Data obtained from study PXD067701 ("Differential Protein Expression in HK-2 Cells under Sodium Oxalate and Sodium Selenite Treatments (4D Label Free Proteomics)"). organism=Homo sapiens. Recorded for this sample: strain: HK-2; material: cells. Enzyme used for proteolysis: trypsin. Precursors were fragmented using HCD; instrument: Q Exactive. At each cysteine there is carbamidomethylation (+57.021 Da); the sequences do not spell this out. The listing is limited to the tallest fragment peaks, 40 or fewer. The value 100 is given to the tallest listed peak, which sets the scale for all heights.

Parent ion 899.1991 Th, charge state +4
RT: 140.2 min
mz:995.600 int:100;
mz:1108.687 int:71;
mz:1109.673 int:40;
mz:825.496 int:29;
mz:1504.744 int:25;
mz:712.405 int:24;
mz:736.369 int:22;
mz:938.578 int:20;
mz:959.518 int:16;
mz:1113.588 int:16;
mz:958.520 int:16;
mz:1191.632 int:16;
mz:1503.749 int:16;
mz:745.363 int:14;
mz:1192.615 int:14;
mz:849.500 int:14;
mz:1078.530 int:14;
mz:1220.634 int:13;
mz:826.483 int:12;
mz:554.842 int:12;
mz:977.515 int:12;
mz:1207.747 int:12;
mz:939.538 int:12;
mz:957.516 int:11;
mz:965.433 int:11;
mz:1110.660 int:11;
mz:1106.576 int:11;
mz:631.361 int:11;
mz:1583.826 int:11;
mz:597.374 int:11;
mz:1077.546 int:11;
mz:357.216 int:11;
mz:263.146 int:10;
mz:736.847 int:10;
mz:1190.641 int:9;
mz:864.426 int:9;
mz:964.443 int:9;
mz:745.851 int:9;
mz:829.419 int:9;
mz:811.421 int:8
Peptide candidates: no peptide assigned
Neutral mass: 3592.767 Da